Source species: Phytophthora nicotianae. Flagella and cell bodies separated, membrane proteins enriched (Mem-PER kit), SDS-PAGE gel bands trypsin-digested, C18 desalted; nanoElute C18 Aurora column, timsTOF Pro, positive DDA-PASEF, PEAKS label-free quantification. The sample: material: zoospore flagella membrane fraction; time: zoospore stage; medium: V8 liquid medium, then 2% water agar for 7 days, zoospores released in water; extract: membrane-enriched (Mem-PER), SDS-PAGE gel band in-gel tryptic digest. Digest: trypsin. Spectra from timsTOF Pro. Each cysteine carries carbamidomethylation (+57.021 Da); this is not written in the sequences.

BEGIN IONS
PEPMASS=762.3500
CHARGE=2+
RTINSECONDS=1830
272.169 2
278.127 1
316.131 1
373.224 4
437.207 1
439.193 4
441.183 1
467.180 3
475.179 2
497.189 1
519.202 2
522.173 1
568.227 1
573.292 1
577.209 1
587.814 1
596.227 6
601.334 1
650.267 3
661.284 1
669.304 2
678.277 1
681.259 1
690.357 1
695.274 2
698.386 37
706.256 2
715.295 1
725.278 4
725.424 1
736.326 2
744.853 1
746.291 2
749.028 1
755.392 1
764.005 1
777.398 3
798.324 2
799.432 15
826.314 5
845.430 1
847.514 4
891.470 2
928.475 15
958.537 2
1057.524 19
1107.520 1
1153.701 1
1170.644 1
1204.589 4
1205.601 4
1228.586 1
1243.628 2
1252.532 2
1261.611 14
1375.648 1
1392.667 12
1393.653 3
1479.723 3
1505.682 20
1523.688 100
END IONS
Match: MMGFEETPLDTPR
Posterior probability: 0.99
Other candidates: n/a
Elemental formula: C65H102N16O22S2
Precursor error: +3.8 ppm
Matched intensity: 73%
Backbone bonds with an ion: 10 of 12
Peak assignments:
mz,ion
1523.688,prec
698.386,y6
1057.524,y9
799.432,y7
928.475,y8
1261.611,y11
1392.667,y12
596.227,b5
826.314,b7
1205.601,y10 isotope
1204.589,y10
373.224,y3
467.180,b4
272.169,y2
798.324,a7
1252.532,b11
601.334,y5
568.227,a5